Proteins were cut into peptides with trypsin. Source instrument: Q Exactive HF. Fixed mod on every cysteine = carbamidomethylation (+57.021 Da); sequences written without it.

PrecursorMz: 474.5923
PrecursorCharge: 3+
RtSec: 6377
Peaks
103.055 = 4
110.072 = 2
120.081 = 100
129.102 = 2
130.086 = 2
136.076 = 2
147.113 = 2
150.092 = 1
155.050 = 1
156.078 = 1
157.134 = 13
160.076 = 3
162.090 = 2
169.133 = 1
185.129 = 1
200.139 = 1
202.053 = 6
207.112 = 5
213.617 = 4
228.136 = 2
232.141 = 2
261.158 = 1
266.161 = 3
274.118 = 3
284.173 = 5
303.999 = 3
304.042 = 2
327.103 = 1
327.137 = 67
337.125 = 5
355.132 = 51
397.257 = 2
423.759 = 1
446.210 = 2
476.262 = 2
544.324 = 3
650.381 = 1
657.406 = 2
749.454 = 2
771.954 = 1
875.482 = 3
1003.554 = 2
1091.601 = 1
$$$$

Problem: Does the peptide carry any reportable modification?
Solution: No, nothing to report.

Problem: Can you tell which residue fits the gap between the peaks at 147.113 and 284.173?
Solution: They sit 137.060 apart, and that matches histidine (H) (residue mass 137.059).

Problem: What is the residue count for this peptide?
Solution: Residue count: 13.

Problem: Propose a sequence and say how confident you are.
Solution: AIFSGASMLFIHK - 99%

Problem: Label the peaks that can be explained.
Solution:
immonium F: 120.081
a2: 157.134
y2: 284.173
y7: 875.482
y4: 544.324
y2-H2O: 266.161
y1-H2O: 129.102
y1: 147.113
y9: 1003.554
y3: 397.257
immonium H: 110.072
y1-NH3: 130.086
y5: 657.406
b2: 185.129
internal IF: 261.158

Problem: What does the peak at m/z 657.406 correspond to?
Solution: The m/z 657.406 peak is y5, meaning the last 5 residues (LFIHK), charge 1+.